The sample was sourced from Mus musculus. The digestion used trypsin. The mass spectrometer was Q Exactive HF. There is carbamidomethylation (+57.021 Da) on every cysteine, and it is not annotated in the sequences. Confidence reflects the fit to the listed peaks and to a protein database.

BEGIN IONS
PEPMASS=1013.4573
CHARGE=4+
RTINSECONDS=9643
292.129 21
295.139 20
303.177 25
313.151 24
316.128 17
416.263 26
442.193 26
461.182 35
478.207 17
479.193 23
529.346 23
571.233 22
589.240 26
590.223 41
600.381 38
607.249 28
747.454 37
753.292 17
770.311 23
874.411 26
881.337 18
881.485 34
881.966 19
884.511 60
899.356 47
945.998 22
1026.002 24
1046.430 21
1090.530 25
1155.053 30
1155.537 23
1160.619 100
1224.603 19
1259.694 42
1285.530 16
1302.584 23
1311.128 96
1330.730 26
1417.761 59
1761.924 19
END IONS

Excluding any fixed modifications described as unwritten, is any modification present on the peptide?
No, there is none to report.

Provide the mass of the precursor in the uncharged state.
First m/z − 1.00728, then × 4: 4049.800 Da.

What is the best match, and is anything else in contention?
QYWEYEFQQQPSQEECEGSSLSAVFEHFALLQR [near certain]

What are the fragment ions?
1160.619 is y9 | 1311.128 is y23++ | 884.511 is y7 | 1417.761 is y12 | 899.356 is b6 | 1259.694 is y10 | 590.223 is b4-NH3 | 600.381 is y5 | 747.454 is y6 | 461.182 is b3-NH3 | 881.485 is y16++ | 1155.053 is y20++ | 607.249 is b4 | 1330.730 is y11 | 874.411 is y23+++ | 416.263 is y3 | 589.240 is b4-H2O | 442.193 is int(PSQE) | 303.177 is y2 | 1090.530 is y19++ | 1026.002 is y18++ | 313.151 is int(QPS) | 529.346 is y4 | 479.193 is int(YWE) | 770.311 is b5 | 1302.584 is y23-NH3++ | 945.998 is y17++ | 571.233 is int(PSQEE) | 1046.430 is b7 | 292.129 is b2 | 295.139 is int(QPS-H2O) | 1761.924 is y16 | 881.337 is b6-H2O | 753.292 is b5-NH3 | 478.207 is b3 | 316.128 is int(WE) | 1285.530 is b9-NH3

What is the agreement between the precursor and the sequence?
Using the theoretical m/z of 1013.4614, one obtains an error of -4.1 ppm.

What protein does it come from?
Vitronectin (Vtn, P29788), residues 277 to 309.

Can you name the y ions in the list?
y2, y3, y4, y5, y6, y7, y9, y10, y11, y12, y16, y17, y18, y19, y20 and y23.